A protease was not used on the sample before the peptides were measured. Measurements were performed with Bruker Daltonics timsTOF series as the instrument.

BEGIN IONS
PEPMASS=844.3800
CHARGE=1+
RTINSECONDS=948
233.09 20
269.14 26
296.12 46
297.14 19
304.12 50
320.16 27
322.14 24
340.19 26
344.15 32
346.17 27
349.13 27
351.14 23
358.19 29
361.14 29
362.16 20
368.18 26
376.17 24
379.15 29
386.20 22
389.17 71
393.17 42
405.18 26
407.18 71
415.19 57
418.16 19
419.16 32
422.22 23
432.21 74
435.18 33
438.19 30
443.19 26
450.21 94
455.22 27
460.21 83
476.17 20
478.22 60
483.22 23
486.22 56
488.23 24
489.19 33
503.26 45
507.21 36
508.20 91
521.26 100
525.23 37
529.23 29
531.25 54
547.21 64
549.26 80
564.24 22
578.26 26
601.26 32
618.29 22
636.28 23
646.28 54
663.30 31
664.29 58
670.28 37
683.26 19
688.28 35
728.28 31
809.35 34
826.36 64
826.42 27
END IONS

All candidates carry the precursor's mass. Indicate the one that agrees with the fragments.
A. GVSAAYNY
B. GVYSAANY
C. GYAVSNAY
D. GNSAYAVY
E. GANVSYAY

Candidate B. b and y ions matched: 6 for A, 9 for B, 2 for C, 2 for D and 1 for E.

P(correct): 0.99
Matched peaks: y2 = 296.12; int YSA-H2O = 304.12; b3 = 320.16; int YSA = 322.14; int SAAN = 344.15; b4-H2O = 389.17; int YSAA = 393.17; b4 = 407.18; y4 = 438.19; b5-H2O = 460.21; b5 = 478.22; y5-H2O = 507.21; y5-NH3 = 508.20; a6 = 521.26; y5 = 525.23; b6-H2O = 531.25; b6 = 549.26; b7-NH3 = 646.28; b7 = 663.30; y6-H2O = 670.28; y6 = 688.28; prec-H2O = 826.36